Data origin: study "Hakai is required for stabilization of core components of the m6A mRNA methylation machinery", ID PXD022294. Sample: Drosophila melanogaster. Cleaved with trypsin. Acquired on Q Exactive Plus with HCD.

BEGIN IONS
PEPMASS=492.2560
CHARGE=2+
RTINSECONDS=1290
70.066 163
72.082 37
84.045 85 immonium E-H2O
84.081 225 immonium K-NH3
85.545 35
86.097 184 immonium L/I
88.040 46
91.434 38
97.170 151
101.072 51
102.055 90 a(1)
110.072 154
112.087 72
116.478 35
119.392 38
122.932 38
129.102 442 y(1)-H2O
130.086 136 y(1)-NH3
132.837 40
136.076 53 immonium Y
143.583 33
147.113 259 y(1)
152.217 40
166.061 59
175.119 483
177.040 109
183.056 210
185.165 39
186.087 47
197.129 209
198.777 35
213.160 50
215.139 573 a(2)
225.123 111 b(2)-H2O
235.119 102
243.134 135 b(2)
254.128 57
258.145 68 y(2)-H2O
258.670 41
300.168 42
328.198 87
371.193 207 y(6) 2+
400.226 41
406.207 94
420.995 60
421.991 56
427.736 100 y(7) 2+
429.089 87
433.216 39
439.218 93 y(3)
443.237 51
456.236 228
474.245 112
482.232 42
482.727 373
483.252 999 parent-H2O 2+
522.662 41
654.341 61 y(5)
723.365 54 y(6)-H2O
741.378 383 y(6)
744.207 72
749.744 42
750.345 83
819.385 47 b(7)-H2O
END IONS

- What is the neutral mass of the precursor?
  The m/z less the proton mass (1.00728), all multiplied by 2, is 982.497 Da.

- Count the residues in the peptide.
  The peptide has 8 residues.

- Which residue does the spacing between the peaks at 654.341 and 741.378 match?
  Gap of 87.037 observed, consistent with residue mass 87.032 for serine (S).

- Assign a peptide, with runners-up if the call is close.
    ELSSKYEK (95%)

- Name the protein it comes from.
  Failed axon connections (fax, Q95RI5), residues 173 to 180; number of other genes with the same peptide: 1.

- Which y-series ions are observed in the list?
  y1, y3, y5, y6 and y7.